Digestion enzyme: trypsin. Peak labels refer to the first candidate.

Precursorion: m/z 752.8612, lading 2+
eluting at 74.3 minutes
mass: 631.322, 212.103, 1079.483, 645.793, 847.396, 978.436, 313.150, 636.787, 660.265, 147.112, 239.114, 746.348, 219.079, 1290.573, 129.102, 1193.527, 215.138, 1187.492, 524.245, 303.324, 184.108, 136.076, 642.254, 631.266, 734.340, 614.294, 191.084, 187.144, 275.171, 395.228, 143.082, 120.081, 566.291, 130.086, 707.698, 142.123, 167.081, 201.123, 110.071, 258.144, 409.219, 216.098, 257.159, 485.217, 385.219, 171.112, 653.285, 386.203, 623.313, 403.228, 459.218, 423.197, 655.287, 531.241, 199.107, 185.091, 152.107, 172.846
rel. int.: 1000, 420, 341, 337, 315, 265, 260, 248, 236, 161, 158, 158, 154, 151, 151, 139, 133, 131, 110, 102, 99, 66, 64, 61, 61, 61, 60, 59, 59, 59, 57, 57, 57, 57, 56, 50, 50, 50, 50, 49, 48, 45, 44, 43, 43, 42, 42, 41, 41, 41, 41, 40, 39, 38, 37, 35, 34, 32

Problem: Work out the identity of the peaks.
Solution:
mz,ion
147.112,y1
275.171,y2
403.228,y3
631.322,y5
746.348,y6
847.396,y7
978.436,y8
1079.483,y9
1193.527,y10
1290.573,y11
645.793,y11^2
215.138,b2
129.102,y1-H2O
130.086,y1-NH3
257.159,y2-H2O
258.144,y2-NH3
385.219,y3-H2O
386.203,y3-NH3
614.294,y5-NH3
531.241,y9-H2O^2
636.787,y11-H2O^2
187.144,a2
171.112,int. TP-CO
184.108,int. PN-CO
199.107,int. TP
212.103,int. PN
216.098,int. NT
313.150,int. TPN
485.217,int. PMQQ
660.265,int. PNTMTD

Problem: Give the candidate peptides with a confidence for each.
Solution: LTPNTMTDPMQQK (prob. 99%)

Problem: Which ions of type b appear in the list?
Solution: b2.